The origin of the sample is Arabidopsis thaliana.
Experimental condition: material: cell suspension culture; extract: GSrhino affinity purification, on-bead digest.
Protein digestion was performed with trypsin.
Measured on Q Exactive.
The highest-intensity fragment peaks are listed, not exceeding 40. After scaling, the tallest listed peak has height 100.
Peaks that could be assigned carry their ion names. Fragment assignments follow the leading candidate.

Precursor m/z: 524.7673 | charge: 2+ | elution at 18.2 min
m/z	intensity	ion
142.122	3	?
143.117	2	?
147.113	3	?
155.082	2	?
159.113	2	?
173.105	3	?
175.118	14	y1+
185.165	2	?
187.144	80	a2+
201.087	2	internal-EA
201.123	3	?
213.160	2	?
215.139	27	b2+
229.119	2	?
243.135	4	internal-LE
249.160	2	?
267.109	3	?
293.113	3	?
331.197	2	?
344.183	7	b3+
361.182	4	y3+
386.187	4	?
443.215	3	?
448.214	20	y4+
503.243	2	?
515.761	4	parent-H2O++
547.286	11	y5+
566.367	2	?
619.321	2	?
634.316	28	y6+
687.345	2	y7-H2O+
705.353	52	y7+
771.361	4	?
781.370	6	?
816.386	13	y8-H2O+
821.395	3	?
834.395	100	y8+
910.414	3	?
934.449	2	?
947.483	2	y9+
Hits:
#1 TLEASVSADR: 99%
Chemical formula: C42H73N13O18
Share of listed intensity explained: 85%
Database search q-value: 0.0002
Measured neutral mass: 1047.520 Da
Stretches of unproven order: A8-D9